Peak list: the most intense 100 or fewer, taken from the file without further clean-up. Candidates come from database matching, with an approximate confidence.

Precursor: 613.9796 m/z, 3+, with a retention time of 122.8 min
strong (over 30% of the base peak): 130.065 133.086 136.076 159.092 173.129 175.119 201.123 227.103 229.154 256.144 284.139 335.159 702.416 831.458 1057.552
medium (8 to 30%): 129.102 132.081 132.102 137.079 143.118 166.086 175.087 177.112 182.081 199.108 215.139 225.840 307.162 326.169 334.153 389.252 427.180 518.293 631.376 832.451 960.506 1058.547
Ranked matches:
1. EWAPWLPEEALETIR, confident, 99%
PTMs: none | Chemical formula: C86H126N20O25 | Mass error: -1.8 ppm | Share of listed intensity explained: 29% | Protein match: Sphingomyelin phosphodiesterase (smpd1, A0A8M1P933) | Location: 316-330 | Taxon: Danio rerio
Marked peaks: 159.092 Imm-W, 1057.552 y9+, 702.416 y6+, 175.119 y1+, 831.458 y7+, 1058.547 y9+ isotope, 631.376 y5+, 518.293 y4+, 960.506 y8+, 389.252 y3+, 427.180 internal PEEA

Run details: This one is from Danio rerio. Cleavage enzyme: trypsin. The instrument in this experiment was Q Exactive.